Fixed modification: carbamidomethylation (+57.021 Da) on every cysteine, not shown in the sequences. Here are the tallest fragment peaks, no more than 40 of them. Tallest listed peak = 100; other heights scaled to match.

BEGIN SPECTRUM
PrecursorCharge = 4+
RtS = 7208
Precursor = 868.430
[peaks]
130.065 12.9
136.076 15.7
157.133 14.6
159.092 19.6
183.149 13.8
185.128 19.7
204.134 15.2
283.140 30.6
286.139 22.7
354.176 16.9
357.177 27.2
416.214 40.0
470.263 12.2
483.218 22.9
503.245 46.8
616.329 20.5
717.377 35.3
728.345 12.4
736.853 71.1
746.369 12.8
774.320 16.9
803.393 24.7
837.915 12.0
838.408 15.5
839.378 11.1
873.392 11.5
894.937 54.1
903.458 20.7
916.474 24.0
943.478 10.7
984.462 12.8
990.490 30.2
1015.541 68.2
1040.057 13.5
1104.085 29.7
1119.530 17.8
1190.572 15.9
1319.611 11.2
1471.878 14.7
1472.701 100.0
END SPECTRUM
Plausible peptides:
- IAGDIFEGLVTEDAKDNPIPGQAESWTISPDGK (confidence 0.99)
Chemical formula: C153H236N38O54 | Calculated monoisotopic mass: 3469.6889 Da | Backbone bonds with an ion: 19 of 32 | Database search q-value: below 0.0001 | Precursor neutral mass: 3469.691 Da | Order not fixed by the main ion series: I1-A2, G3-D4, F6-E7, T11-D16, P18-I19, P20-Q22, P30-D31, G32-K33
Fragment ions:
157.133 → a2
159.092 → immonium W
185.128 → b2
204.134 → y2
283.140 → internal-PGQ
286.139 → internal-GDI
354.176 → internal-PGQA
357.177 → b4
416.214 → y4
470.263 → b5
483.218 → internal-PGQAE
503.245 → y5
616.329 → y6
717.377 → y7
728.345 → y14-NH3 2+
736.853 → y14 2+
746.369 → b7
803.393 → b8
837.915 → b16 2+
894.937 → b17 2+
903.458 → y8
916.474 → b9
990.490 → y9
1015.541 → b10
1119.530 → y10
1190.572 → y11
1472.701 → y14

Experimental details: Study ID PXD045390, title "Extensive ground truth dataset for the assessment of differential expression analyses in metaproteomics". The protease used was trypsin. The peptide ions were fragmented by HCD; the mass spectrometer was Orbitrap Exploris 480.